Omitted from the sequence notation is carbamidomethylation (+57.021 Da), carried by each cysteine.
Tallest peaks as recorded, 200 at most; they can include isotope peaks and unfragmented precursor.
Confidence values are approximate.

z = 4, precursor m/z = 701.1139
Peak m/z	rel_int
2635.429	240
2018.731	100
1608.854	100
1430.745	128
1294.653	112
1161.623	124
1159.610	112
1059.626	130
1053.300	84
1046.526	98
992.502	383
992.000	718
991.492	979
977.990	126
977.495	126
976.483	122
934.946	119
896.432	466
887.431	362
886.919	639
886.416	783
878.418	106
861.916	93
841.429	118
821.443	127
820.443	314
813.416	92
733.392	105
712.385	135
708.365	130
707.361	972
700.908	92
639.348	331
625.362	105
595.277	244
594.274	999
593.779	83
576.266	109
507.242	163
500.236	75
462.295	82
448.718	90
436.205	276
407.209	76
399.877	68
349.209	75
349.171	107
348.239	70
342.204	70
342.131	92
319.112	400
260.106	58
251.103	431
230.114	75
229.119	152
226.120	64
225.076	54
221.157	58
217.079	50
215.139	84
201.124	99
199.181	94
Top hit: LPGHAGSINEVAFHPDEPIILSASSDK
P(correct): 90%
PTMs: none
Calculated mass: 2800.4032 Da
Precursor error: +8.3 ppm
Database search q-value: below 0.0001
Taxon: Mus musculus
Precursor neutral mass: 2800.426 Da
Fragment matches: {"349.171": "y(3)", "436.205": "y(4)", "507.242": "y(5)", "594.274": "y(6)", "707.361": "y(7)", "820.443": "y(8)", "1159.610": "y(11)", "733.392": "b(8)", "976.483": "b(10)", "886.416": "b(17)(2+)", "934.946": "b(18)(2+)", "991.492": "b(19)(2+)", "576.266": "y(6)-18", "201.124": "int(SI)", "229.119": "int(EV)", "342.131": "int(PDE)", "595.277": "y(6)+i", "708.365": "y(7)+i", "821.443": "y(8)+i", "886.919": "b(17)(2+)+i", "977.495": "b(10)+i", "992.000": "b(19)(2+)+i", "992.502": "b(19)(2+)+2i"}

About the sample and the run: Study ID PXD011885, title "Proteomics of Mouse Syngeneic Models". Sampled organism(s): Mus musculus. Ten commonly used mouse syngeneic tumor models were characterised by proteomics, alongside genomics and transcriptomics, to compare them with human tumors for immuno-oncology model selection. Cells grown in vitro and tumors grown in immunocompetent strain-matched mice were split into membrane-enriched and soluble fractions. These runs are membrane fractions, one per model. Sample details: strain: EL4; tumor type: T cell lymphoma; extract: membrane-enriched fraction. Digestion enzyme: trypsin. Fragmentation by HCD; spectra measured on Q Exactive.